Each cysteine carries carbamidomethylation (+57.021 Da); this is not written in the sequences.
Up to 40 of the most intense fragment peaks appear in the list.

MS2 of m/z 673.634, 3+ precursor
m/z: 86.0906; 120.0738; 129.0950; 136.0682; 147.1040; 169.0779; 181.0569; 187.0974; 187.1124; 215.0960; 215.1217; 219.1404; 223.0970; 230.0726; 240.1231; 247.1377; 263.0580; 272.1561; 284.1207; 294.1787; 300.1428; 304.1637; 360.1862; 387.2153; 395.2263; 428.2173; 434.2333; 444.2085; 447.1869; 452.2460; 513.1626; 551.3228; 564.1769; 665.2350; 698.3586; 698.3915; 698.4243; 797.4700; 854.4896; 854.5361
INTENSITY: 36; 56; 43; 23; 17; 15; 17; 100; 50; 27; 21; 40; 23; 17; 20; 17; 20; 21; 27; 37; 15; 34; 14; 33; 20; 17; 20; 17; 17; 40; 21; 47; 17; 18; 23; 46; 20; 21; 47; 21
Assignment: DVS[+79.9663]YM[+15.9949]DSTGLGVFVGTFK (prob. 0.35); DVSYM[+15.9949]DS[+79.9663]TGLGVFVGTFK (prob. 0.30); DVSYM[+15.9949]DST[+79.9663]GLGVFVGTFK (prob. 0.25); DVSY[+79.9663]M[+15.9949]DSTGLGVFVGTFK (prob. 0.05)
Positional isomers that this scan does not fully resolve.
Ion assignments for the first candidate: a2 (187.1124), b3-H3PO4 (284.1207), y2 (294.1787), y3 (395.2263), y4-H2O (434.2333), b4-H3PO4 (447.1869), y4 (452.2460), y5 (551.3228), y6 (698.3915), y7 (797.4700), y8 (854.4896)

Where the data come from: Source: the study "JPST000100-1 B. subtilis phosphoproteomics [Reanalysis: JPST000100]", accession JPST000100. The origin of the sample is Bacillus subtilis. Experimental condition: extract: phosphopeptide enrichment. Cleaved with trypsin. The peptides were measured on TripleTOF 5600.